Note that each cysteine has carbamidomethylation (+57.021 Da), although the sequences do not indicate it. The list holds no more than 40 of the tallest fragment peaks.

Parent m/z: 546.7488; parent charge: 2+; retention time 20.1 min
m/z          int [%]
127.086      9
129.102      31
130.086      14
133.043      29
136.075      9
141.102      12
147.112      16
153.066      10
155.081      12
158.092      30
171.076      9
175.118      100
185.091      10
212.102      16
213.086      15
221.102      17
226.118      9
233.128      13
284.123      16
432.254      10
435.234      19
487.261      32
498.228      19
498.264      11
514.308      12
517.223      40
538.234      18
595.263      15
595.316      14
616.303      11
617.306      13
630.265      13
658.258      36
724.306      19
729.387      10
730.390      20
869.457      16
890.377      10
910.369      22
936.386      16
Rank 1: (+26)-RGEECPYR
Conf.: leaning, 80%
Alternatives: none
Observed mass: 1091.483 Da
Annotated peaks: 133.04 imm. C(cam), 136.08 imm. Y, 158.09 y1-NH3, 175.12 y1, 435.23 y3, 498.23 b4, 538.23 precursor-NH3++, 595.26 y4, 630.27 a5, 658.26 b5, 724.31 y5, 910.37 y7

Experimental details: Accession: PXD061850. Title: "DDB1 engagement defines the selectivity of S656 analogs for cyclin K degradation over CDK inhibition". Biological source: Homo sapiens. Recorded for this sample: strain: OCI-AML5; material: cells. Digestion was done with trypsin. MS instrument: Q Exactive HF | fragmentation: HCD.